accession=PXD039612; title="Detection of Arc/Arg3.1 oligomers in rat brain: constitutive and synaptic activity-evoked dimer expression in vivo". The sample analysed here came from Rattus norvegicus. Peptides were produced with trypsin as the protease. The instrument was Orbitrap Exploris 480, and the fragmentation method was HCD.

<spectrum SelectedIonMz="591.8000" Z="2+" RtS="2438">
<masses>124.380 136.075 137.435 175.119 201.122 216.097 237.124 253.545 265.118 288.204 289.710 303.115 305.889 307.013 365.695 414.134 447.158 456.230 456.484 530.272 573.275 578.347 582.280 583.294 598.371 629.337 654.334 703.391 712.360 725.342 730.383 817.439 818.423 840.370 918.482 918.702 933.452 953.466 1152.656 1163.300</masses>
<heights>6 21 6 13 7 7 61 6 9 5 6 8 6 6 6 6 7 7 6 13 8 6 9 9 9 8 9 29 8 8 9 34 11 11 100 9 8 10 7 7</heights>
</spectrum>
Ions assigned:
175.119: y1
288.204: y2
703.391: y5
817.439: y6
918.482: y7
265.118: b2
573.275: y4-NH3
237.124: a2
583.294: prec-NH3²⁺
216.097: internal TN
303.115: internal C(+71.04)Q
136.075: imm. Y
Best match: TYTNLC(+71.04)QLR
ID confidence: favoured, 70%
Neutral mass: 1181.585 Da